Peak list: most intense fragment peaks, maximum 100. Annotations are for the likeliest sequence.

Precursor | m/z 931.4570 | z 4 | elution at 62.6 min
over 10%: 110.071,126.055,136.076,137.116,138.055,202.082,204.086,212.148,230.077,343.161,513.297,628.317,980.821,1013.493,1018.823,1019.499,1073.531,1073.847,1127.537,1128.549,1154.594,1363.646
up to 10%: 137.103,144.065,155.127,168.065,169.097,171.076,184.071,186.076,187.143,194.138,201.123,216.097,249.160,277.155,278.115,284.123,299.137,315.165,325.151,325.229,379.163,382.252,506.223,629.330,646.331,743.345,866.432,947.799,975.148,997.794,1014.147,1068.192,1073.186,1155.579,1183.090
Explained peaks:
imm. H 110.07
imm. Y 136.08
y1-H2O 137.12
y1 155.13
y2-H2O 194.14
a2 202.08
y2 212.15
internal NT 216.10
b2 230.08
internal LY-CO 249.16
internal LY 277.16
internal YN 278.12
a3 315.17
b3-H2O 325.15
y3 325.23
b3 343.16
internal YNT 379.16
y4 382.25
b4 506.22
y5 513.30
y6 628.32
y13(2+) 646.33
y7 743.35
y27(3+) 980.82
y29(3+) 1073.19
y30(3+) 1127.54
y12 1154.59
Ranked matches:
1. NDLYYNTITNFSEK(+8.01)DR(+10.01)PENVHGGILADDMGLGK(+8.01)	good
Modified residues: a heavy SILAC label on K14, a heavy SILAC label on R16 and a heavy SILAC label on K33 | Calculated mass: 3721.7893 Da | Cleavages seen: 13 of 32 | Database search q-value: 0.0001 | Measured neutral mass: 3721.799 Da | Order not fixed by the main ion series: N1-D2, Y5-N6, T7-V20, G22-A26

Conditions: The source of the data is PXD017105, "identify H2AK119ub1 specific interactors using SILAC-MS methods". The biological source of the sample is Homo sapiens. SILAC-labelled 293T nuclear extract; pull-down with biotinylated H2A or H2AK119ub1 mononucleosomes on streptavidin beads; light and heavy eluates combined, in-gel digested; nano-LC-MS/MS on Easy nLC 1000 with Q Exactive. Sample details: strain: HEK293T; material: nuclear extract pull-down; extract: mononucleosome pull-down, in-gel digest; bait: H2AK119ub1 mononucleosome and unmodified H2A mononucleosome mixed. Digestion was done with trypsin. Fragment spectra were generated by HCD and measured on Q Exactive.